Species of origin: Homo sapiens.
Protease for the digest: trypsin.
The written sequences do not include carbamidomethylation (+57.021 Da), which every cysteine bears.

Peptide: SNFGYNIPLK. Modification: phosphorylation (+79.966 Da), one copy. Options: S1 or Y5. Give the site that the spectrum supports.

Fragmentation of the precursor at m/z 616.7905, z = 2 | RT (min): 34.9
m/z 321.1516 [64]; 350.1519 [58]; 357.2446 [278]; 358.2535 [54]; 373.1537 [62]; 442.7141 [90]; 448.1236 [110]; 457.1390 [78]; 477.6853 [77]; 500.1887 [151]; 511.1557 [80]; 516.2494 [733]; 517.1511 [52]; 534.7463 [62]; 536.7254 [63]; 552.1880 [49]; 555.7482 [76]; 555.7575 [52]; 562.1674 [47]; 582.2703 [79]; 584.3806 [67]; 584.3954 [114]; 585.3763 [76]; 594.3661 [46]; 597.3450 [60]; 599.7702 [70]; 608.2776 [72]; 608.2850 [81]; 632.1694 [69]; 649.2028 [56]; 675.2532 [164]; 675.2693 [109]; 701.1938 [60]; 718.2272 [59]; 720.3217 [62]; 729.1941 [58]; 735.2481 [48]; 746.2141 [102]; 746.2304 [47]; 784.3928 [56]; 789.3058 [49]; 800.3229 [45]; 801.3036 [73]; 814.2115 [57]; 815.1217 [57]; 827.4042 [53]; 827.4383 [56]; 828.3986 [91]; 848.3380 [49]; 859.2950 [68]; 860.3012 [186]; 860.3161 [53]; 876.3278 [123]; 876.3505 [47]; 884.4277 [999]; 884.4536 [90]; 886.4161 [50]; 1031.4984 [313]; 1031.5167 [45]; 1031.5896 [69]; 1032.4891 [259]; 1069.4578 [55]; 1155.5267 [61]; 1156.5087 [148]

Modified at Y5: SNFGY[+79.9663]NIPLK. The ion evidence from y8^2 at 516.2494, y7 at 884.4277 and y8 at 1031.4984 matches a modified Y5 and not a modification on S1.

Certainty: 0.99
Fragment annotation: 357.2446: y3; 584.3806: y5; 827.4042: y6; 884.4277: y7; 442.7141: y7^2; 1031.4984: y8; 516.2494: y8^2; 649.2028: b5; 876.3278: b7; 632.1694: b5-NH3; 746.2141: b6-NH3; 859.2950: b7-NH3; 1069.4578: b9-NH3; 321.1516: a3; 848.3380: a7; 608.2776: precursor-NH3^2; 448.1236: int FGY[+79.9663]; 562.1674: int NFGY[+79.9663]